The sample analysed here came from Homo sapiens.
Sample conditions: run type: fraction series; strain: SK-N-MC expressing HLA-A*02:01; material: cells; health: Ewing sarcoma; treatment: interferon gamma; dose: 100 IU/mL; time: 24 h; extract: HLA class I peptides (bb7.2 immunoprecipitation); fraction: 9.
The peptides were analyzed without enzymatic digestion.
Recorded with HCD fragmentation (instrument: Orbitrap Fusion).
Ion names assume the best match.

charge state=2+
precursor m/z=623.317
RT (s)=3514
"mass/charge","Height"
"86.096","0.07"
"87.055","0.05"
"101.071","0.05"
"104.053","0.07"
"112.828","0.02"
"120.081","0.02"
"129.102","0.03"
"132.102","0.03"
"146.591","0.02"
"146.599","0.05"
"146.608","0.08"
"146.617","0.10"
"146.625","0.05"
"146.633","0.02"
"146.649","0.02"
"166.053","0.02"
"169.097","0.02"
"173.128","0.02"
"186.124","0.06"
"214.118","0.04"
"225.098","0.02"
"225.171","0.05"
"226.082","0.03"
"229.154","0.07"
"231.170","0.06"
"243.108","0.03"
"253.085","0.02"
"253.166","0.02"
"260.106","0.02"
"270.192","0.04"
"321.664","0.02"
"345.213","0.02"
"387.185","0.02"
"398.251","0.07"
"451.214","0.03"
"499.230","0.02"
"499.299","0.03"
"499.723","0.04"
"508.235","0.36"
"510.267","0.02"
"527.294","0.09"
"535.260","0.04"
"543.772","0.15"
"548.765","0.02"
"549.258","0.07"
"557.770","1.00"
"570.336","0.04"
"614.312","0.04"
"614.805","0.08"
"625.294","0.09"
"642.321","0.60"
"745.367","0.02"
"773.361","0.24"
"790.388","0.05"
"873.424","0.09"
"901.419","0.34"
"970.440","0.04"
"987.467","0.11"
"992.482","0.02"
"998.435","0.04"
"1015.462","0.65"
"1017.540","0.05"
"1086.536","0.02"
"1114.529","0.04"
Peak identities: b9++ at 557.770; b8+ at 1015.462; b5+ at 642.321; b8++ at 508.235; b7+ at 901.419; b6+ at 773.361; a8+ at 987.467; a7+ at 873.424; b5-NH3+ at 625.294; b4+ at 527.294; precursor-NH3++ at 614.805; imm. M at 104.053; b9-NH3++ at 549.258; b3+ at 398.251; imm. L/I at 86.096; y2+ at 231.170; internal NV-CO at 186.124; imm. Q at 101.071; imm. N at 87.055; b8-NH3++ at 499.723; internal NV at 214.118; b8-NH3+ at 998.435; b9+ at 1114.529; precursor-H2O++ at 614.312; b2+ at 270.192; internal QN at 243.108; a4+ at 499.299; y1+ at 132.102; b7++ at 451.214; a9+ at 1086.536; b6++ at 387.185; b2-NH3+ at 253.166; a6+ at 745.367; b9-H2O++ at 548.765; y3+ at 345.213; b4-NH3+ at 510.267; b5++ at 321.664; b8-H2O++ at 499.230; internal MQ at 260.106
Top candidate: RLQEDMQNVL (confidence 99%)
PTMs: none; Elemental formula: C51H88N16O18S; Calculated monoisotopic mass: 1244.6183 Da; Intensity explained: 82%; Backbone bonds with an ion: 8 of 9; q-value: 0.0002; Source protein: Acyl-CoA-binding domain-containing protein 5 (ACBD5, Q5T8D3); Residues the ladder does not order: R1-L2